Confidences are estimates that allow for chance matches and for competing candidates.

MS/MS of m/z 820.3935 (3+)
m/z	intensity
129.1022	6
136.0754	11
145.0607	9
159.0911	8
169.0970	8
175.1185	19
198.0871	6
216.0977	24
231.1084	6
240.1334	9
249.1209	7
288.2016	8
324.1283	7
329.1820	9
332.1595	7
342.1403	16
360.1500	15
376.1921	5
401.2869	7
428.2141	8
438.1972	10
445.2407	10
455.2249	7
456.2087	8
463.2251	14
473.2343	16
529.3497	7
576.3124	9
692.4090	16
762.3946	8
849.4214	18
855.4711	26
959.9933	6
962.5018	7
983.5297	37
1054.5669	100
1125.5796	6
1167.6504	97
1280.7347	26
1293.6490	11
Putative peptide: ASSSAVAETSSSTPAYLSWLSGGSR 0.90
Modified residues: none | Chemical formula: C104H163N29O40 | Precursor mass error: -1.0 ppm | Bonds covered: 9 of 24 | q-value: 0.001 | Neutral mass: 2458.159 Da | Order taken from the database: A1-T13, P14-A15, G22-S24
Peaks accounted for:
129.1022	6	?
136.0754	11	Y immonium
145.0607	9	?
159.0911	8	W immonium
169.0970	8	?
175.1185	19	y1
198.0871	6	?
216.0977	24	?
231.1084	6	?
240.1334	9	?
249.1209	7	?
288.2016	8	?
324.1283	7	?
329.1820	9	int. SAVA
332.1595	7	int. PAY
342.1403	16	?
360.1500	15	?
376.1921	5	y4
401.2869	7	?
428.2141	8	?
438.1972	10	?
445.2407	10	int. PAYL
455.2249	7	?
456.2087	8	?
463.2251	14	y5
473.2343	16	y9-17^2
529.3497	7	?
576.3124	9	y6
692.4090	16	?
762.3946	8	y7
849.4214	18	y8
855.4711	26	?
959.9933	6	?
962.5018	7	y9
983.5297	37	?
1054.5669	100	?
1125.5796	6	y10
1167.6504	97	?
1280.7347	26	?
1293.6490	11	y12

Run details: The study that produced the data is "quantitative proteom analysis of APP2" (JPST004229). The sample analysed here came from Arabidopsis thaliana. Peptides were produced with trypsin as the protease. Measured on Orbitrap Exploris 480 (HCD).